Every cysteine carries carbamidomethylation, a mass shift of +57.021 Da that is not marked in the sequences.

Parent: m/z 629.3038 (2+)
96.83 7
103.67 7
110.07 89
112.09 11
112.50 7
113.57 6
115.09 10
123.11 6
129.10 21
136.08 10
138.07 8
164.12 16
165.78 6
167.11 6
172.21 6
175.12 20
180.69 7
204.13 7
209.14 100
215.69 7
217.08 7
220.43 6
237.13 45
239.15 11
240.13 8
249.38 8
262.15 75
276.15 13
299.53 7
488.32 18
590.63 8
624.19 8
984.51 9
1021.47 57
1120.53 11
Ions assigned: 175.12 -> y1 | 262.15 -> y2 | 1021.47 -> y9 | 1120.53 -> y10 | 237.13 -> b2 | 276.15 -> b3-18 | 209.14 -> a2 | 110.07 -> imm(H) | 112.09 -> imm(R-17)
Sequence: HVGSNLCLDSR
Certainty: very likely
Modifications: only the fixed ones
Formula: C50H84N18O18S
Precursor error: -0.1 ppm
Matched intensity: 65%
Bond coverage: 4 of 10
Protein match: Polypeptide N-acetylgalactosaminyltransferase 2 (GALNT2, Q10471)
Residues: 533-543
Observed mass: 1256.593 Da

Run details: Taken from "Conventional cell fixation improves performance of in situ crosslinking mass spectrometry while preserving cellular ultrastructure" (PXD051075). The study's record names Escherichia coli and Homo sapiens. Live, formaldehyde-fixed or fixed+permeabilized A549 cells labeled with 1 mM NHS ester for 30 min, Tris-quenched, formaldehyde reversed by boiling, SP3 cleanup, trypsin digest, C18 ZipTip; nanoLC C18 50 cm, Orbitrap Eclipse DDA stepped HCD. Experimental condition: strain: A549; material: cells; treatment: 4% formaldehyde fixation + 0.1% Triton X-100 permeabilization; dose: 1 mM labeling reagent; time: 30 min labeling; medium: Ham's F-12K with 10% FBS. Enzyme: trypsin. Setup: Orbitrap Eclipse, HCD.